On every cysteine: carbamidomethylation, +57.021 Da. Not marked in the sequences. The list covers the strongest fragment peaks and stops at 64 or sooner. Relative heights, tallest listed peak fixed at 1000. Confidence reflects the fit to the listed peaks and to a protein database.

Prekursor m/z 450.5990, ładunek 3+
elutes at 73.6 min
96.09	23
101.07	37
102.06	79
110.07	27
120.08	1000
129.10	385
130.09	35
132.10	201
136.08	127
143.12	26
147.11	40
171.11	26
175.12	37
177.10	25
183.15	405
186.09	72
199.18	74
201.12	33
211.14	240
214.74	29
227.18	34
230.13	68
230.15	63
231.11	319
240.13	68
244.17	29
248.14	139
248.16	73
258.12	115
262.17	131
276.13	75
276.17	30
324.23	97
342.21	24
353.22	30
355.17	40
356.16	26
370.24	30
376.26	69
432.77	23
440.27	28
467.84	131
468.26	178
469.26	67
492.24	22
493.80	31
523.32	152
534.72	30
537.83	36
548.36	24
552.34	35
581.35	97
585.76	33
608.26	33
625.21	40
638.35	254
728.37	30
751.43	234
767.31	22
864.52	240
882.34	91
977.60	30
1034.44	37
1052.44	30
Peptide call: QFPILLDFKTK
How sure: 0.99
Molecular formula: C66H104N14O16; Calculated mass: 1348.7755 Da; Matched intensity: 70%; Source protein: Heparin cofactor 2 (SERPIND1, P05546); Position in protein: 229-239; Organism: Homo sapiens; Neutral mass: 1348.775 Da; Residues whose order the peaks leave open: Q1-F2
Matched peaks:
101.07	a1
120.08	imm. F
129.10	y1-H2O
130.09	y1-NH3
147.11	y1
183.15	internal PI-CO
199.18	internal IL-CO
211.14	internal PI
227.18	internal IL
230.15	y2-H2O
248.14	a2
248.16	y2
258.12	b2-H2O
262.17	y4²⁺
276.13	b2
276.17	internal FK
324.23	internal PIL
355.17	b3-H2O
356.16	b3-NH3
376.26	y3
432.77	y7²⁺
468.26	b4-H2O
492.24	internal DFKT
523.32	y4
537.83	y9²⁺
552.34	internal PILLD
581.35	b5-H2O
638.35	y5
751.43	y6
864.52	y7
977.60	y8

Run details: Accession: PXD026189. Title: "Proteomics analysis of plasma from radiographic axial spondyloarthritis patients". Species: Homo sapiens. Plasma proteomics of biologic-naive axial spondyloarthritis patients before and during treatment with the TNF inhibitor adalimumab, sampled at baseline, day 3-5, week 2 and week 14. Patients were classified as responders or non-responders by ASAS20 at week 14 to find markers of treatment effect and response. The sample: material: depleted plasma; time: baseline; treatment: none (pre-treatment); clinical group: axial spondyloarthritis, responder. Protein digestion was performed with trypsin. Source instrument: Q Exactive HF.